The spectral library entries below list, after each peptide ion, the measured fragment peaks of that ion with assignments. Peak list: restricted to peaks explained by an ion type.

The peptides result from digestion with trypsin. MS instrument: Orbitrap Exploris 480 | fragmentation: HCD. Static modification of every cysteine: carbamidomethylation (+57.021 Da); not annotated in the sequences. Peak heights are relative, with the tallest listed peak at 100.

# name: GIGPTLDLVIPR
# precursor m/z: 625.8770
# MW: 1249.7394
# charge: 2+
- 127.087  15 (internal GP-CO)
- 143.118  54 (a2)
- 155.081  15 (internal GP)
- 171.113  26 (b2)
- 175.119  9 (y1)
- 181.097  5 (internal PT-H2O)
- 187.144  3 (internal TL-CO)
- 197.128  3 (internal TL-H2O)
- 199.108  10 (internal PT)
- 210.124  4 (b3-H2O)
- 215.139  2 (internal TL)
- 228.134  9 (b3)
- 229.118  2 (internal LD)
- 238.118  11 (internal GPT-H2O)
- 255.145  7 (y2-NH3)
- 256.129  24 (internal GPT)
- 272.171  49 (y2)
- 294.181  4 (internal PTL-H2O)
- 297.192  2 (a4)
- 312.192  2 (internal PTL)
- 325.188  2 (b4)
- 328.186  2 (internal DLV)
- 368.230  2 (y3-NH3)
- 369.212  5 (internal IGPT)
- 385.255  32 (y3)
- 398.240  2 (a5)
- 408.223  4 (b5-H2O)
- 426.235  3 (b5)
- 427.218  6 (internal PTLD)
- 454.781  11 (y8-H2O^2)
- 484.324  34 (y4)
- 503.304  2 (y9-H2O^2)
- 511.325  5 (a6)
- 512.313  36 (y9^2)
- 521.308  3 (b6-H2O)
- 531.818  11 (y10-H2O^2)
- 539.318  2 (b6)
- 540.301  2 (internal PTLDL)
- 540.823  12 (y10^2)
- 597.408  44 (y5)
- 616.871  42 (parent-H2O^2)
- 636.334  3 (b7-H2O)
- 639.370  3 (internal PTLDLV)
- 712.435  100 (y6)
- 749.424  3 (b8-H2O)
- 825.519  54 (y7)
- 848.487  2 (b9-H2O)
- 866.498  1 (b9)
- 908.558  2 (y8-H2O)
- 926.566  41 (y8)
- 961.572  2 (b10-H2O)
- 1023.620  21 (y9)
- 1062.628  2 (y10-H2O)
- 1080.641  51 (y10)
END
P(correct): 99%

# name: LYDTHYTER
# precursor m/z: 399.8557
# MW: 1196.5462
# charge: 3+
- 110.071  62 (imm. H)
- 112.087  9 (imm. R-NH3)
- 136.076  96 (imm. Y)
- 158.093  18 (y1-NH3)
- 175.119  100 (y1)
- 249.160  18 (a2)
- 259.141  12 (b2-H2O)
- 287.136  22 (y2-NH3)
- 304.162  24 (y2)
- 353.169  62 (y5^2)
- 394.688  9 (y6-H2O^2)
- 403.693  50 (y6^2)
- 405.210  23 (y3)
- 452.202  7 (y7-H2O^2)
- 461.207  41 (y7^2)
- 533.732  10 (y8-H2O^2)
- 534.231  16 (y8-NH3^2)
- 542.739  56 (y8^2)
- 568.273  72 (y4)
- 705.331  30 (y5)
- 806.380  19 (y6)
- 921.408  12 (y7)
END
P(correct): 99%

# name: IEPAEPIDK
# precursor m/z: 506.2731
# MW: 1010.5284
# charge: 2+
- 102.055  6 (imm. E)
- 129.102  6 (y1-H2O)
- 130.086  3 (y1-NH3)
- 141.102  8 (internal PA-CO)
- 147.113  9 (y1)
- 169.097  10 (internal PA)
- 173.092  17 (internal AE-CO)
- 183.149  2 (internal PI-CO)
- 201.087  3 (internal AE)
- 209.092  2 (internal EP-H2O)
- 211.144  1 (internal PI)
- 215.139  56 (a2)
- 227.102  1 (internal EP)
- 243.134  31 (b2)
- 262.139  8 (y2)
- 298.140  14 (internal EPA)
- 326.171  3 (internal PID)
- 376.201  2 (y7-H2O^2)
- 385.208  100 (y7^2)
- 395.194  2 (internal PAEP)
- 454.267  2 (y4-H2O)
- 472.276  41 (y4)
- 508.276  4 (internal PAEPI)
- 583.308  6 (y5-H2O)
- 601.320  9 (y5)
- 623.303  10 (internal PAEPID)
- 672.356  19 (y6)
- 751.399  2 (y7-H2O)
- 769.409  80 (y7)
- 880.444  3 (y8-H2O)
- 898.451  3 (y8)
END
P(correct): 99%